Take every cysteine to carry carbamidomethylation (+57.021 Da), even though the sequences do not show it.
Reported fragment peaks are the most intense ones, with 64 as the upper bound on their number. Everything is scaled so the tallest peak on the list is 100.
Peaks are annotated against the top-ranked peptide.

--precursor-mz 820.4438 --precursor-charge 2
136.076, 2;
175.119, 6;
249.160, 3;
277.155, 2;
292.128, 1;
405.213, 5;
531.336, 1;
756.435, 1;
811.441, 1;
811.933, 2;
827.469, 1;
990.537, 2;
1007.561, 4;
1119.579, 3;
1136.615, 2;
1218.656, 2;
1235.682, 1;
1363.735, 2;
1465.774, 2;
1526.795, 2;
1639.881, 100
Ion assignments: 136.076: immonium Y | 175.119: y1 | 249.160: a2 | 277.155: b2 | 405.213: b3 | 531.336: y4 | 756.435: y6-NH3 | 811.441: p-H2O++ | 811.933: p-NH3++ | 827.469: y7-NH3 | 990.537: y8-NH3 | 1007.561: y8 | 1119.579: y9-NH3 | 1136.615: y9 | 1218.656: y10-NH3 | 1235.682: y10 | 1363.735: y11 | 1465.774: b12 | 1526.795: y12 | 1639.881: p
Sequence: LYQVEYAIETVRR
How sure: 0.99
Modified residues: none | Elemental formula: C74H118N20O22 | Matched intensity: 99% | Bonds covered: 7 of 12 | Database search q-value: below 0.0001 | Order taken from the database: Y6-E9, T10-R12

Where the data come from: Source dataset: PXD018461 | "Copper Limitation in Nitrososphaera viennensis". Sample organism: Nitrososphaera viennensis EN76. Conditions of this sample: strain: EN76; material: cells; treatment: copper limitation (TETA chelator); time: 13 days; extract: TRIzol protein extract. Protein cleavage by trypsin. Instrument of acquisition: Q Exactive Plus. The software merged each recognised isotope cluster into one peak at charge 1.